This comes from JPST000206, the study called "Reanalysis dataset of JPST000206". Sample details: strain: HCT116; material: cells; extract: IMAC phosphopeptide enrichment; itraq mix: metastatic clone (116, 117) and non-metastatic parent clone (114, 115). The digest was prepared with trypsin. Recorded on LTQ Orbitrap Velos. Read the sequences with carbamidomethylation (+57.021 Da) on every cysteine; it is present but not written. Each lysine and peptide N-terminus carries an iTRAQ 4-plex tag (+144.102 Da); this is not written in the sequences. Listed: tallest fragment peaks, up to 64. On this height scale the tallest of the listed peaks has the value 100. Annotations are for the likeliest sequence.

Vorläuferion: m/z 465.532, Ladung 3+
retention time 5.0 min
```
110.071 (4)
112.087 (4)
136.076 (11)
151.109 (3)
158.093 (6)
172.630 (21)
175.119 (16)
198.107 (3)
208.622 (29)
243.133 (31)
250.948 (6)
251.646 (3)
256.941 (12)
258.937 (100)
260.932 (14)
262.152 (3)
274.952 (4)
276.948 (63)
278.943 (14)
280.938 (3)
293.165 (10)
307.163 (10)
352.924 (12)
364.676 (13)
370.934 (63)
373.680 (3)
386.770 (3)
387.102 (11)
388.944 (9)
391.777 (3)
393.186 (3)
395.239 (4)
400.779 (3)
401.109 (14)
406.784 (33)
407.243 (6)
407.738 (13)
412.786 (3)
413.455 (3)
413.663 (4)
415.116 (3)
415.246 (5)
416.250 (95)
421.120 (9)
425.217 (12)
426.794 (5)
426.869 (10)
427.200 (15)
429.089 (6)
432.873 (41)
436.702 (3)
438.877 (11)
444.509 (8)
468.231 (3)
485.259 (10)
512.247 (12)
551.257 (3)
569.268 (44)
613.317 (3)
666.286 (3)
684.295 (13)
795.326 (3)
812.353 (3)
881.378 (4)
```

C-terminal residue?
R, arginine.

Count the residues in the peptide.
Length: 10 residues.

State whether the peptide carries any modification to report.
Yes. Mods: phosphorylation on S3.

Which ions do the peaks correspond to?
y(1): 175.119
y(3): 425.217
y(4): 512.247
y(5): 569.268
y(6): 684.295
y(7): 812.353
b(1)++: 151.109
b(2)++: 208.622
b(5)++: 413.663
y(1)-NH3: 158.093
y(5)-H2O: 551.257
y(6)-H2O: 666.286
y(7)-NH3: 795.326
y(8)-H3PO4: 881.378
b(3)-H3PO4: 485.259
b(3)-H3PO4++: 243.133
b(4)-H3PO4: 613.317
b(4)-H3PO4++: 307.163
b(5)-H3PO4++: 364.676
b(6)-H3PO4++: 393.186
b(7)-H3PO4++: 436.702
precursor-H3PO4+++: 432.873
immonium R-NH3: 112.087
immonium Y: 136.076

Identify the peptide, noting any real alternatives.
RDS(ph)QDGSSYR, almost certain

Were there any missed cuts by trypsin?
Total missed: 1 (after R1).

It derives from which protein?
LIM and SH3 domain protein 1 (LASP1, Q14847), residues 144 to 153.

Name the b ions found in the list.
b1, b2 and b5.